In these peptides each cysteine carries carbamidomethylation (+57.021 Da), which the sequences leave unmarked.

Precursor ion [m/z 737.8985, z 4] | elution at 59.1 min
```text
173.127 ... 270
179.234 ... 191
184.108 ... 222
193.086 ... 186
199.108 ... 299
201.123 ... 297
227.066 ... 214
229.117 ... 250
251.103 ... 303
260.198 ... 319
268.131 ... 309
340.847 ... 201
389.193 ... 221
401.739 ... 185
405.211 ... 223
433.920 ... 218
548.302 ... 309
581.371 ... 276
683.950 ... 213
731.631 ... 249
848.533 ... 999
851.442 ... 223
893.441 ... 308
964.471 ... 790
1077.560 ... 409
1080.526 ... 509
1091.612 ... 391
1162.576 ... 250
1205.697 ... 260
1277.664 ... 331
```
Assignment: NPPILEATEDLTSLSYLNEPAVLHAIK - 60%
Observed mass: 2947.565 Da
Matched peaks: y8+ (848.533), b10+ (1080.526), y10+ (1091.612), y2+ (260.198), y5+ (581.371), b4-NH3+ (405.211), a2+ (184.108)

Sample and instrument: Sampled organism(s): Saccharomyces cerevisiae. Proteolysis was carried out with trypsin.